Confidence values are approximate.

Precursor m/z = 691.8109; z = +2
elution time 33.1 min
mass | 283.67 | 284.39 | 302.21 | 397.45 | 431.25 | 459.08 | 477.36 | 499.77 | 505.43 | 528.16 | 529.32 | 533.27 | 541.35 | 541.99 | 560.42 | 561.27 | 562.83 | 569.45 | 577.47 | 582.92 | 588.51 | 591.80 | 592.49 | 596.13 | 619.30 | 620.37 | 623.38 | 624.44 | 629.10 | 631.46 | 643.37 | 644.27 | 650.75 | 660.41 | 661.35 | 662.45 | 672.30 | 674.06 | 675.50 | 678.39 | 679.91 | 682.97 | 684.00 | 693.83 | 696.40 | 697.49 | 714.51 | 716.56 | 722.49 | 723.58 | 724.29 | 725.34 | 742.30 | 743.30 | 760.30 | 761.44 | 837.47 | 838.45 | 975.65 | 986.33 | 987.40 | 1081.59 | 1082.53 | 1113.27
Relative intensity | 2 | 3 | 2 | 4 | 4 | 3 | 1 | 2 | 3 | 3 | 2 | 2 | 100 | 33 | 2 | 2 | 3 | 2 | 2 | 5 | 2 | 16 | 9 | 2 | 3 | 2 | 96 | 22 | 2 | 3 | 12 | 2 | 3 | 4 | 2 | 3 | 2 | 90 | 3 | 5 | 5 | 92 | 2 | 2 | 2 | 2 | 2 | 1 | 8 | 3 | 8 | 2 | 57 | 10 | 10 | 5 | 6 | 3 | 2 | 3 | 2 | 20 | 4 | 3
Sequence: EATPM[+15.9949]DVPEYSK - confident
PTMs: oxidation on M5
Elemental formula: C59H91N13O23S
Theoretical neutral mass: 1381.6071 Da
Mass error: +0.1 ppm
Intensity explained: 66%
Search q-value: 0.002
Source protein: Elongation factor G (SAMN02745229_02341, A0A1M5ZJ88)
Protein's organism: Butyrivibrio fibrisolvens
Measured neutral mass: 1381.607 Da
Peaks accounted for: b3 = 302.21, y9(2+) = 541.35, y10(2+) = 591.80, y5 = 623.38, y5 isotope = 624.44, b6-H2O = 643.37, b6-H2O isotope = 644.27, b6 = 661.35, precursor-H2O(2+) = 682.97, y6 = 722.49, y6 isotope = 723.58, b7-H2O = 742.30, b7-H2O isotope = 743.30, b7 = 760.30, b7 isotope = 761.44, y7 = 837.47, y7 isotope = 838.45, y9 = 1081.59, y9 isotope = 1082.53

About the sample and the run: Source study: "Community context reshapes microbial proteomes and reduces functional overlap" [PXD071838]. The peptides result from digestion with trypsin. Fragmentation method: CID. MS2 resolution: low (0.5 m/z tolerance).